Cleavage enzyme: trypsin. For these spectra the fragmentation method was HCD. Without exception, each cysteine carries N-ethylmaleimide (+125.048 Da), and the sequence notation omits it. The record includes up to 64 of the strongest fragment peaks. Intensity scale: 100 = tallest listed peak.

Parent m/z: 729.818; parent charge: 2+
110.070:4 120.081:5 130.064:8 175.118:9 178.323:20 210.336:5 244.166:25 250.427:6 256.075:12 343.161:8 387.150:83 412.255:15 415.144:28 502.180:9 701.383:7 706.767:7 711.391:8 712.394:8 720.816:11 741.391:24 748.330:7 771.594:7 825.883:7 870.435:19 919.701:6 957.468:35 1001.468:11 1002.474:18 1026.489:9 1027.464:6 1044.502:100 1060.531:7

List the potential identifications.
  CWSSETNNPAPK 99%

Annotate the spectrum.
y2 +PK = 244.166, y4 +PA = 412.255, y7 +TNN = 741.391, y8 +E = 870.435, y9 +S = 957.468, y10 +S = 1044.502, b2 +CW = 415.144, b3 +S = 502.180, y10-H2O = 1026.489, y10-NH3 = 1027.464, a2 = 387.150, precursor-H2O^2 = 720.816

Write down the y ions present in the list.
y2, y4, y7, y8, y9 and y10.

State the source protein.
3-hydroxyisobutyrate dehydrogenase (FGENESH: predicted gene_4.168, A0A0K3CH66, Rhodotorula toruloides), residues 280 to 291 (other genes whose proteins hold it: 2).

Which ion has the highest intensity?
The signal at m/z 1044.502 corresponds to y10, namely the last 10 residues (SSETNNPAPK), charge 1+.

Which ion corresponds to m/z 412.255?
m/z 412.255 is y4: the last 4 residues (PAPK), charge 1+.